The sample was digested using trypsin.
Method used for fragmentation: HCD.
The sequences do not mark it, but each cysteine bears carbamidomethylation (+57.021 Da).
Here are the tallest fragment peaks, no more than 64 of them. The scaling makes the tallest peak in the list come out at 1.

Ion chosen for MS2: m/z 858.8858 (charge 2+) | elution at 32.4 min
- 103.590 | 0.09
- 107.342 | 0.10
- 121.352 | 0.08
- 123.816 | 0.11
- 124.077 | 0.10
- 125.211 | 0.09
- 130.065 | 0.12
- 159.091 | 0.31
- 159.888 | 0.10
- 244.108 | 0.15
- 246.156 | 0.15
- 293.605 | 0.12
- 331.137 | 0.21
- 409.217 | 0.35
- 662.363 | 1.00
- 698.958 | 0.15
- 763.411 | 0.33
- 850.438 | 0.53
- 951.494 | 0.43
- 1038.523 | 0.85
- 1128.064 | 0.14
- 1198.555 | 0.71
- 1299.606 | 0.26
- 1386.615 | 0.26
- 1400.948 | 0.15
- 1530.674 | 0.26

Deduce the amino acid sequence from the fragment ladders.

Given a precursor m/z of 858.8858 and a charge of 2+, the neutral mass equals 1715.757 Da.

y ladder (C-terminus first), start = water + proton (19.018):
y2 246.156: +227.138 = tentatively A + R, or L/I + N, or Q + V, order unknown
y3 409.217: +163.061 = Y
y? 662.363: +253.146 = tentatively P + R, order unknown
y? 763.411: +101.048 = T
y? 850.438: +87.027 = S
y? 951.494: +101.056 = T
y? 1038.523: +87.029 = S
y? 1198.555: +160.032 = C(+57.02)
y? 1299.606: +101.051 = T
y? 1530.674: +231.068 = tentatively A + C(+57.02), order unknown
Intact peptide (MH+) less the final y ion: 186.09 = W

Reading from the N-terminal end, the b series starts at a proton (1.007):
b2 244.108: +243.101 = tentatively D + Q, or E + N, or G + W, order unknown
b3 331.137: +87.029 = S

Joining the ladders at b 244.108 and y 1530.674: 57.01 = G
Joining the ladders at b 331.137 and y 1299.606: 87.03 = S

These steps get as far as WGSSTCSTST<gap 253.146>Y<gap 227.138>, leaving the gaps open.

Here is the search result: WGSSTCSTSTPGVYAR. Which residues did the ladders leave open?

253.146 = PGV (calculated 253.143)
227.138 = AR (calculated 227.138)
The whole peptide comes to 1715.757 Da, against 1715.757 measured.

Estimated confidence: very high
Annotated peaks: y6 at 662.363, y10 at 1038.523, y11 at 1198.555, y8 at 850.438, y9 at 951.494, y3 at 409.217, y7 at 763.411, Imm-W at 159.091, y15 at 1530.674, y13 at 1386.615, y12 at 1299.606, b3 at 331.137, b2 at 244.108, y2 at 246.156